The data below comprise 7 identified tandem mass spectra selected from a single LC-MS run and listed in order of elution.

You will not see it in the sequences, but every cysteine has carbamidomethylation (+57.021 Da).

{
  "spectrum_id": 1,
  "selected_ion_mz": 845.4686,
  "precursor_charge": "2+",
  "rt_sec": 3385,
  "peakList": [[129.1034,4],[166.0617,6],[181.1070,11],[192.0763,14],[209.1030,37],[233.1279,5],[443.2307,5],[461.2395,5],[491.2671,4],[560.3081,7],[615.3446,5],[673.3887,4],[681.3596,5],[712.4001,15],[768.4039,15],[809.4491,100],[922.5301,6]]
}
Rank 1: AHPYSIVIPPPNVTGK, 90%
Peak labels:
y6 615.3446
y7 712.4001
y8 809.4491
y9 922.5301
b2 209.1030
b7 768.4039
y1-H2O 129.1034
a2 181.1070
int PYSI 461.2395
int PYSIV 560.3081
int PYSIVI 673.3887

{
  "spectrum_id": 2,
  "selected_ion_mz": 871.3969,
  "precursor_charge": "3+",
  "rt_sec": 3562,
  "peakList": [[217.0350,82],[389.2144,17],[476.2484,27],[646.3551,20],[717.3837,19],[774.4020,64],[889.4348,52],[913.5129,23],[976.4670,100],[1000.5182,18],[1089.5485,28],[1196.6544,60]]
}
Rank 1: SDIEQM[Oxidation]PQGYQTELSDGAGISGGQK, 90%
Peak labels:
y4 389.2144
y5 476.2484
y7 646.3551
y8 717.3837
y9 774.4020
y10 889.4348
y11 976.4670
y12 1089.5485

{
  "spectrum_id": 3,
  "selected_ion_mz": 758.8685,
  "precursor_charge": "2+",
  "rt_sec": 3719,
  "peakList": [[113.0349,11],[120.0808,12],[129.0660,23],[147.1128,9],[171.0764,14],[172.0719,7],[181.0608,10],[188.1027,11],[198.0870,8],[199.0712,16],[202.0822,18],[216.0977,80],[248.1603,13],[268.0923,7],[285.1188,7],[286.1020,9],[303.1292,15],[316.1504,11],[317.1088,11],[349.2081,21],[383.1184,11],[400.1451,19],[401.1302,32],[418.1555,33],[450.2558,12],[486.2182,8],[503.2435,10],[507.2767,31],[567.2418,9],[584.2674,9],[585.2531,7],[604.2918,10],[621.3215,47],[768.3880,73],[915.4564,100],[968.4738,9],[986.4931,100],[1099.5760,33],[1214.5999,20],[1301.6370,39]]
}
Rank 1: TNSDLAFFNGTTTK, 99%
Peak labels:
y1 147.1128
y2 248.1603
y3 349.2081
y4 450.2558
y5 507.2767
y6 621.3215
y7 768.3880
y8 915.4564
y9 986.4931
y10 1099.5760
y11 1214.5999
y12 1301.6370
b2 216.0977
b3 303.1292
b4 418.1555
y6-NH3 604.2918
y9-H2O 968.4738
b2-H2O 198.0870
b2-NH3 199.0712
b3-H2O 285.1188
b3-NH3 286.1020
b4-H2O 400.1451
b4-NH3 401.1302
b6-H2O 584.2674
b6-NH3 585.2531
a2 188.1027
int NG 172.0719
int NS 202.0822
int SDL 316.1504
int NSD 317.1088
immonium F 120.0808

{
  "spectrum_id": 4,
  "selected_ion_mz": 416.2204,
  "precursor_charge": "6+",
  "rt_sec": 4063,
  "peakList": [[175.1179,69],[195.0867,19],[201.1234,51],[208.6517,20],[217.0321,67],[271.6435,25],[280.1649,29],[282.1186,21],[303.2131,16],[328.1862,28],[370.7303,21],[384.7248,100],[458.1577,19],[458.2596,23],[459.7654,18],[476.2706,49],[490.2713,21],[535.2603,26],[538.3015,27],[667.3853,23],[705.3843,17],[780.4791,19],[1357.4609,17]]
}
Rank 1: ALGHYLKDITFDHIYSSDLKR, 90%
Peak labels:
y1 175.1179
y2 303.2131
y3++ 208.6517
y6 705.3843
b5++ 271.6435
b6++ 328.1862
int KDIT 458.2596

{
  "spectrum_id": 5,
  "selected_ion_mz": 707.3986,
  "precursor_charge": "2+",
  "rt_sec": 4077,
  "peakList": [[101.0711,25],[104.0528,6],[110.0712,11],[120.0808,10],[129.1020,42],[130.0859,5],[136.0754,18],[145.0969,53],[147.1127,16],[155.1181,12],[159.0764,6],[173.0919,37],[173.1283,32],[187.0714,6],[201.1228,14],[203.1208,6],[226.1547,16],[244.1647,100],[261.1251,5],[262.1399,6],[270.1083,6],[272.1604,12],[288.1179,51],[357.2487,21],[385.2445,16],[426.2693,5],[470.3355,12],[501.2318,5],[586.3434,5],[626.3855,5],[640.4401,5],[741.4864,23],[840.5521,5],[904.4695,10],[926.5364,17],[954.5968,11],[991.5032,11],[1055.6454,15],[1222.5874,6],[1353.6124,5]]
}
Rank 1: TADATNVTGIIIPK, 99%
Peak labels:
y1 147.1127
y2 244.1647
y3 357.2487
y4 470.3355
y6 640.4401
y7 741.4864
y8 840.5521
y9 954.5968
y10 1055.6454
b2 173.0919
b3 288.1179
y1-H2O 129.1020
y1-NH3 130.0859
y2-H2O 226.1547
b3-H2O 270.1083
a2 145.0969
int TG 159.0764
int VT-CO 173.1283
int AD 187.0714
int VT 201.1228
int TGI 272.1604
int TGII 385.2445

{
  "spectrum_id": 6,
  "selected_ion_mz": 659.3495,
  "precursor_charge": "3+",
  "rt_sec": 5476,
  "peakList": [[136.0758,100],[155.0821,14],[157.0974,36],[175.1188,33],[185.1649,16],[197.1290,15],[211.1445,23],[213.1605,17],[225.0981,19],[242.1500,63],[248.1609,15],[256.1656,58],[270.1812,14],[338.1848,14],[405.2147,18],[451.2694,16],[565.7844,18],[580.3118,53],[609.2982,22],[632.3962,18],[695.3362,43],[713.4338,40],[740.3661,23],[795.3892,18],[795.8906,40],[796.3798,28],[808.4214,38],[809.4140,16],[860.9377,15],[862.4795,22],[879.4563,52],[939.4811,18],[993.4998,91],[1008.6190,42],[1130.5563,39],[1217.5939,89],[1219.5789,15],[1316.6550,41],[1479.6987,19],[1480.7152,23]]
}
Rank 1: VGVLQYVSHNALDEIYR, 90%
Peak labels:
y1 175.1188
y2 338.1848
y3 451.2694
y4 580.3118
y5 695.3362
y6 808.4214
y7 879.4563
y8 993.4998
y9 1130.5563
y9++ 565.7844
y10 1217.5939
y10++ 609.2982
y11 1316.6550
y12++ 740.3661
y14++ 860.9377
b2 157.0974
b3 256.1656
y13-H2O++ 795.3892
y13-NH3++ 795.8906
int VL-CO 185.1649
int VL 213.1605
int SH 225.0981
int LQ 242.1500
int GVL 270.1812
int LQY 405.2147
immonium Y 136.0758

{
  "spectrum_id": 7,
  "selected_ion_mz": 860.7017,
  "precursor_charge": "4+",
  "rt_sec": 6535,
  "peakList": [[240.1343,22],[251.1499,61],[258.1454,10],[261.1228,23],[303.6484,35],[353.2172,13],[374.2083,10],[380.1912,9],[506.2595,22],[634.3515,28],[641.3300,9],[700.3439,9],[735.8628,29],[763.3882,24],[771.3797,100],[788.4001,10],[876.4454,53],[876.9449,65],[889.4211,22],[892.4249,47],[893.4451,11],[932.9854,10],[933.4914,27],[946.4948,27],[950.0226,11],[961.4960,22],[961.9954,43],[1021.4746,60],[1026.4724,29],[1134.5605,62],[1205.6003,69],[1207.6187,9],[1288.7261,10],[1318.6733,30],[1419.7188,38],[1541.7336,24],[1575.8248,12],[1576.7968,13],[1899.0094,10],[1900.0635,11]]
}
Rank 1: HLEFFNTHPYIAAPILGVTLALEEEKSNGTK, 99%
Peak labels:
y5 506.2595
y6 634.3515
y7 763.3882
y8 892.4249
y9 1021.4746
y10 1134.5605
y11 1205.6003
y12 1318.6733
y13 1419.7188
y15 1575.8248
y15++ 788.4001
y18 1899.0094
y18++ 950.0226
b2 251.1499
b3 380.1912
b7 889.4211
b8 1026.4724
b11++ 700.3439
b12++ 735.8628
b13 1541.7336
b13++ 771.3797
b15++ 876.4454
b16++ 932.9854
b17++ 961.4960
b17+++ 641.3300
int AAP 240.1343
int EK 258.1454
int PY 261.1228
int IAAP 353.2172
int PYI 374.2083
b15++ iso1 876.9449
b17++ iso1 961.9954

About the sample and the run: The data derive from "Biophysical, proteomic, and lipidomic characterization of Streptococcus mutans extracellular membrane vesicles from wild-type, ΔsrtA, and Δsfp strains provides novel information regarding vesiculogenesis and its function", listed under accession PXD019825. The origin of the sample is Streptococcus mutans serotype C. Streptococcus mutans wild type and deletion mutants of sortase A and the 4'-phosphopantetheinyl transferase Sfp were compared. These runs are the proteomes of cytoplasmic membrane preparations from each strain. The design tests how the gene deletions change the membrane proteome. Sample details: material: cytoplasmic membrane; medium: Terleckyj defined medium; genotype: srtA deletion. The enzyme used for digestion was trypsin. Which instrument? Q Exactive HF.